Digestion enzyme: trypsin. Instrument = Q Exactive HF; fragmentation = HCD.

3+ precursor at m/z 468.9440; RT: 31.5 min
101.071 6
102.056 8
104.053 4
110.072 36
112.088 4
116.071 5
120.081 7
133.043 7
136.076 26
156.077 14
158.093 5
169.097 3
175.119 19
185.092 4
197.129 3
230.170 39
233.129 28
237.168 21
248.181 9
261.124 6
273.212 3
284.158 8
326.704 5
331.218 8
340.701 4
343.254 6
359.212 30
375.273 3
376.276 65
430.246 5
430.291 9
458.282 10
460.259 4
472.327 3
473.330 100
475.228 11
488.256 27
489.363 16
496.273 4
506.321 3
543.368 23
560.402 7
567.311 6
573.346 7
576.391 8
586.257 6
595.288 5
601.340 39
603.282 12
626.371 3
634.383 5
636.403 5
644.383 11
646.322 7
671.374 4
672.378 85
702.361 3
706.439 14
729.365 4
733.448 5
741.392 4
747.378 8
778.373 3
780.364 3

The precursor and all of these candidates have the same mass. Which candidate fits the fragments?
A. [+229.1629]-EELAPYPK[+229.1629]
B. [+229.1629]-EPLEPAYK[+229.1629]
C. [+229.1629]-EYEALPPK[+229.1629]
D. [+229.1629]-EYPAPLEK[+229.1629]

Answer: A

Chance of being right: 99%
Ions assigned: y1 = 376.276, y2 = 473.330, y2^2 = 237.168, y4 = 733.448, b1 = 359.212, b2 = 488.256, b3 = 601.340, b4 = 672.378, a1 = 331.218, a2 = 460.259, a3 = 573.346, a4 = 644.383, int AP = 169.097, int PY-CO = 233.129, int PY = 261.124, immonium E = 102.056, immonium Y = 136.076, whole tag = 230.170